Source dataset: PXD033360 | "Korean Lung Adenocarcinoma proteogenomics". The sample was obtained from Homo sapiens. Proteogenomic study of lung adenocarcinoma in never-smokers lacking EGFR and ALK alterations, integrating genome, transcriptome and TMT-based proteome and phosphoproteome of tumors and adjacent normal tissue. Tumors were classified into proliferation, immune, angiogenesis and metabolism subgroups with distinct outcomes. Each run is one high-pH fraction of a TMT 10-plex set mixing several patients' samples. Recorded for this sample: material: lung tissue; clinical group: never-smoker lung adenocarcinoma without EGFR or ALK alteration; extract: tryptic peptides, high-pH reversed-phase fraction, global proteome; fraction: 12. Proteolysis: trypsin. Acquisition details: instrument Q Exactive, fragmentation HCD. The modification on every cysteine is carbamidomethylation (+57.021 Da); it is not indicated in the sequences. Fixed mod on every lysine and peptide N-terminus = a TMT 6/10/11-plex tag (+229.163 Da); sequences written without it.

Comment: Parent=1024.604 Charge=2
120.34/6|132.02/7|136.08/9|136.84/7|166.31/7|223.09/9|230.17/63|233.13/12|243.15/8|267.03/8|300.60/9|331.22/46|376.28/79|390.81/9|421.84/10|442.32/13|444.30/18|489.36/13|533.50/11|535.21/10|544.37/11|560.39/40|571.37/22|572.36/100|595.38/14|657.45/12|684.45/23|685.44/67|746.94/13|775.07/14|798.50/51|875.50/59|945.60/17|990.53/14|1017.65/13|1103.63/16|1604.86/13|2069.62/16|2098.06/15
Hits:
1. TLQLLFLDGEEALK, 0.99
PTMs: only the fixed ones | Formula: C89[13C]8H160N18[15N]2O27 | Bonds covered: 10 of 13 | Protein match: Glutaminyl-peptide cyclotransferase-like protein (QPCTL, Q9NXS2) | Position in protein: 216-229 | Organism: Homo sapiens
What each peak is: intact tag at 230.17; b1 at 331.22; y1 at 376.28; b2 at 444.30; y2 at 489.36; a3 at 544.37; y3 at 560.39; b3 at 572.36; a4 at 657.45; b4 at 685.44; y6 at 875.50; b6 at 945.60; y7 at 990.53